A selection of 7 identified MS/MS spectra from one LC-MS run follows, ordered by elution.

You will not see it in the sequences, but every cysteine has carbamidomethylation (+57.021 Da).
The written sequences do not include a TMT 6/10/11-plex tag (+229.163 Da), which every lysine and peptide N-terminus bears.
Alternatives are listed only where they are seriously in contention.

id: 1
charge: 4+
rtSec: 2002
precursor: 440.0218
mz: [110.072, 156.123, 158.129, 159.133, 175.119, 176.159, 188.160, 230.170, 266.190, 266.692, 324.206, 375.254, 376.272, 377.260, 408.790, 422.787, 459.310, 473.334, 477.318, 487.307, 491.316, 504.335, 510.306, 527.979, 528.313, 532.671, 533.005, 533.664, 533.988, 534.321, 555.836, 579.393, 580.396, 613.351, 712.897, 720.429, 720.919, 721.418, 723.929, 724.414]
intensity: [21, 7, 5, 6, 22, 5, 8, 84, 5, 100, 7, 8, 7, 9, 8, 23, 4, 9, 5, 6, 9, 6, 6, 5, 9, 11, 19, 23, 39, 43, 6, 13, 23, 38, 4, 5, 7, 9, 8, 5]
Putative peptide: SGLKHEDKR - 99%
Chemical formula: C68[13C]12H136N19[15N]3O21
Explained intensity: 50%
Organism: Mus musculus
Order not shown by the fragments: S1-L3
Annotation: {"y1": 175.119, "y2++": 266.692, "y3++": 324.206, "b3": 487.307, "b4++": 422.787, "b5++": 491.316, "b6++": 555.836, "b7++": 613.351, "a3": 459.310, "imm H": 110.072, "whole tag": 230.170}

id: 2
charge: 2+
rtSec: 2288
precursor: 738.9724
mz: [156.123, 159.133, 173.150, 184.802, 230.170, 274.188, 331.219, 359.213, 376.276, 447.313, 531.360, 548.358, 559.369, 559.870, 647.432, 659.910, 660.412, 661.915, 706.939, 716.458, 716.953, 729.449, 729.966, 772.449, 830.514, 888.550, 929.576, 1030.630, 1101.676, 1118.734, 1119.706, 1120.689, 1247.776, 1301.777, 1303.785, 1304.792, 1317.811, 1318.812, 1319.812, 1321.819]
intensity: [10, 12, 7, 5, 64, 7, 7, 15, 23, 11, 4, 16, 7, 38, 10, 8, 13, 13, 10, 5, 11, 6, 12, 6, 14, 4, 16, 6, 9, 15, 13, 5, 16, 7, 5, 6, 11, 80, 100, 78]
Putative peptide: EGGKVTAK - 99%
Chemical formula: C57[13C]12H120N13[15N]3O18
Explained intensity: 37%
Order not shown by the fragments: G3-K4
Annotation: {"y1": 376.276, "y2": 447.313, "y3": 548.358, "y4": 647.432, "y6++": 531.360, "y7": 1118.734, "y7++": 559.870, "b1": 359.213, "b4": 830.514, "b5": 929.576, "b6": 1030.630, "b7": 1101.676, "a1": 331.219, "precursor-H2O++": 729.966, "whole tag": 230.170}

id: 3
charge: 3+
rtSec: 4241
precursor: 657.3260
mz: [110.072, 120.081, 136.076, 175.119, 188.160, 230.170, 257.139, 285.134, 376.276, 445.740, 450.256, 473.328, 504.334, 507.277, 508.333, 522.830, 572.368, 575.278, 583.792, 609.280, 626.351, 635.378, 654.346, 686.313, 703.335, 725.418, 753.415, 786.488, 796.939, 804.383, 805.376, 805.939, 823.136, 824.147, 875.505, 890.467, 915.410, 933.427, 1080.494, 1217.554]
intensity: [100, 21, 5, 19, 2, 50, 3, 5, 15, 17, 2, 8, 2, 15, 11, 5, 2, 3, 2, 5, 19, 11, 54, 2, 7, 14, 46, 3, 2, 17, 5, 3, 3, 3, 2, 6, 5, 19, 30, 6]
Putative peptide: GYGFVHFETQEAAER - 99%
Chemical formula: C86[13C]4H129N22[15N]O27
Explained intensity: 86%
Organism: Mus musculus
Order not shown by the fragments: G1-Y2, E11-E14
Annotation: {"y1": 175.119, "y5": 575.278, "y6": 703.335, "y7": 804.383, "y8": 933.427, "y9": 1080.494, "y10": 1217.554, "y10++": 609.280, "b2": 450.256, "b3": 507.277, "b4": 654.346, "b5": 753.415, "b6": 890.467, "b6++": 445.740, "b8++": 583.792, "y6-NH3": 686.313, "y8-H2O": 915.410, "a4": 626.351, "a5": 725.418, "internal-HF-CO": 257.139, "internal-HF": 285.134, "imm H": 110.072, "imm F": 120.081, "imm Y": 136.076, "whole tag": 230.170}

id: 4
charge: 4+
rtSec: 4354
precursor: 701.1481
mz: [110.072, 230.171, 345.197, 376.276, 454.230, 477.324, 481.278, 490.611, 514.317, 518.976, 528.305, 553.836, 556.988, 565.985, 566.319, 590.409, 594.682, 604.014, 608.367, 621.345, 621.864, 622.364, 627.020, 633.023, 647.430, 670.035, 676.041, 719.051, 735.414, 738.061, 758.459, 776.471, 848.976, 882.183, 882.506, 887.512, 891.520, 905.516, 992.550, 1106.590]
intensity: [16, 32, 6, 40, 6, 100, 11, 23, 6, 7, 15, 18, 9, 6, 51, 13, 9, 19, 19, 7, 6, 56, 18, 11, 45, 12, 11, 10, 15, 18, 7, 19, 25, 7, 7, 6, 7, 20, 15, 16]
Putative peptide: DYIQKHPELNISEEGITK - 99%
Chemical formula: C117[13C]12H208N27[15N]3O38
Explained intensity: 83%
Organism: Mus musculus
Order not shown by the fragments: Y2-I3, Q4-K5, P7-E8
Annotation: {"y1": 376.276, "y2": 477.324, "y3": 590.409, "y4": 647.430, "y5": 776.471, "y6": 905.516, "y7": 992.550, "b1": 345.197, "b3": 621.345, "b5++": 553.836, "b6++": 622.364, "b8++": 735.414, "b8+++": 490.611, "b9+++": 528.305, "b10++": 848.976, "b10+++": 566.319, "b11+++": 604.014, "b12+++": 633.023, "b13+++": 676.041, "b14+++": 719.051, "b15++": 1106.590, "b15+++": 738.061, "y5-H2O": 758.459, "y6-H2O": 887.512, "internal-PELN": 454.230, "imm H": 110.072, "whole tag": 230.171}

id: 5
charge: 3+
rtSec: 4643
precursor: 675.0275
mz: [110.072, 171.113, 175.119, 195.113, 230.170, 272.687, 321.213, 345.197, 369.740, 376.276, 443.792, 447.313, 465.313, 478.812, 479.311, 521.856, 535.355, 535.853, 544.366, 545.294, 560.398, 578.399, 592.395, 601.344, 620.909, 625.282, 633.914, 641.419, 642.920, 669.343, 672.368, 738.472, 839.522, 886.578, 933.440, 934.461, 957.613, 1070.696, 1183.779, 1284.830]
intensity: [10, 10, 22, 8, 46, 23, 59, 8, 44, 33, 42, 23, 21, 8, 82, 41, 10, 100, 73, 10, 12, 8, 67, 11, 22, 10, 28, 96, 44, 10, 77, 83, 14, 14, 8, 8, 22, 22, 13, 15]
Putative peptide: DKWSNFDPTGLER - 90%
Chemical formula: C85[13C]8H141N21[15N]2O27
Explained intensity: 14%
Organism: Mus musculus
Order not shown by the fragments: K2-N5, F6-D7, P8-E12
Annotation: {"y1": 175.119, "y6": 672.368, "y8": 934.461, "b1": 345.197, "precursor-NH3+++": 669.343, "whole tag": 230.170}
Looks chimeric with: GKLEAIITPPPAK, 3+, precursor 674.77. Ions: y1 376.276, y2 447.313, y3 544.366, y4 641.419, y5 738.472, y6 839.522, b4 886.578, b5 957.613, b6 1070.696, b7 1183.779, b8 1284.830

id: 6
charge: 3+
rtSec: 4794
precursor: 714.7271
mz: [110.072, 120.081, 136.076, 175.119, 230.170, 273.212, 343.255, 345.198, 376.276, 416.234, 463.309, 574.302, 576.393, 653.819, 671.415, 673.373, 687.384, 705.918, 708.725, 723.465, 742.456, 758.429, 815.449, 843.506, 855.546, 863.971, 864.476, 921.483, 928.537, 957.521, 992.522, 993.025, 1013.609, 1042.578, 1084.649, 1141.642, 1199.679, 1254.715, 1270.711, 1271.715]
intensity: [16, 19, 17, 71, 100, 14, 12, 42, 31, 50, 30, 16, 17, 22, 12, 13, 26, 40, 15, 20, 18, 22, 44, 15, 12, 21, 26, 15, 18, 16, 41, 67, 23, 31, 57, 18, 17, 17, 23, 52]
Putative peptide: ADLSGMSGSRDLFISK - 99%
Chemical formula: C87[13C]8H158N22[15N]2O29S
Explained intensity: 35%
Order not shown by the fragments: L3-G5, M6-D11
Annotation: {"y1": 376.276, "y2": 463.309, "y3": 576.393, "y4": 723.465, "y14++": 863.971, "y15++": 921.483, "b2": 416.234, "b5": 673.373, "b11++": 653.819, "a1": 273.212, "precursor-H2O+++": 708.725, "imm F": 120.081, "whole tag": 230.170, "y14++ 13C": 864.476}

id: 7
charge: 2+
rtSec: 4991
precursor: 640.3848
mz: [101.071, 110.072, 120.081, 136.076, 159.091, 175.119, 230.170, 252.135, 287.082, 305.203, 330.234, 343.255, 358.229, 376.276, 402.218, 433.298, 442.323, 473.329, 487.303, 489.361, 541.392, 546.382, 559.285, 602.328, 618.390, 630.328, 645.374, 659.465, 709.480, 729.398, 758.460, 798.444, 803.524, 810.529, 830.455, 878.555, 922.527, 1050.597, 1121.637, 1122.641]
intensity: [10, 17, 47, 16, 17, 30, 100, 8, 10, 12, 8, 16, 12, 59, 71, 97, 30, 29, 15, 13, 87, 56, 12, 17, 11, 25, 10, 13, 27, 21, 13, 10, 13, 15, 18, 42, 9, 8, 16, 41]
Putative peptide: QVSTIFSLR - 90%
Chemical formula: C55[13C]4H99N14[15N]O16
Explained intensity: 22%
Organism: Mus musculus
Order not shown by the fragments: V2-T4, F6-L8
Annotation: {"y1": 175.119, "y8": 922.527, "b1": 358.229, "b4": 645.374, "b5": 758.460, "a1": 330.234, "imm Q": 101.071, "imm F": 120.081, "whole tag": 230.170}

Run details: Organism: Mus musculus. Recorded for this sample: material: bone marrow myeloid progenitor cells (Lineage- Sca1- Kit+); genotypes mixed: control (Elp3 floxed) and Elp3-deficient (Elp3 floxed vav-iCre), 3 each. Proteolysis: trypsin. Data acquired on Q Exactive.